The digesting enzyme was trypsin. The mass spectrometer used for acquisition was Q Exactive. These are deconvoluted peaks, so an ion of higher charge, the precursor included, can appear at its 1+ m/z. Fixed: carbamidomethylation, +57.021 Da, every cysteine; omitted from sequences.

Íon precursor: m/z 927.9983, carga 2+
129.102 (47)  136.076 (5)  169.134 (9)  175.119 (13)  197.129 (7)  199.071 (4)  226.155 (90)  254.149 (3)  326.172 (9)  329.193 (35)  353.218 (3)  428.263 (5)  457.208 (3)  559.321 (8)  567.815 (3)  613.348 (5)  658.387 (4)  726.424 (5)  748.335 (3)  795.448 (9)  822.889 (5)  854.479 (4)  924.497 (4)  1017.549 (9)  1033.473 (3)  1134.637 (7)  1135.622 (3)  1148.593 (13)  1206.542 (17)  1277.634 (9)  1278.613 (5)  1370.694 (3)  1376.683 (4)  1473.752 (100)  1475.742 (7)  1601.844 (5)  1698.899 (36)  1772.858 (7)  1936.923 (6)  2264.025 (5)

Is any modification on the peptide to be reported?
No, none to report.

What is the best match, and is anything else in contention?
1. GVPKPVEMYQLNAVPGR - 0.99

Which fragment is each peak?
y1 +R at 175.12, y3 +PG at 329.19, y4 +V at 428.26, y6 +NA at 613.35, y7 +L at 726.42, y8 +Q at 854.48, y9 +Y at 1017.55, y10 +M at 1148.59, y11 +E at 1277.63, y12 +V at 1376.68, y13 +P at 1473.75, y14 +K at 1601.84, y15 +P at 1698.90, b3 +GVP at 254.15, a2 at 129.10, a3 at 226.16, int(VP-CO) at 169.13, int(VP) at 197.13, int(PVE) at 326.17, int(PVEM) at 457.21, int(PVEMYQ) at 748.34, Y immonium at 136.08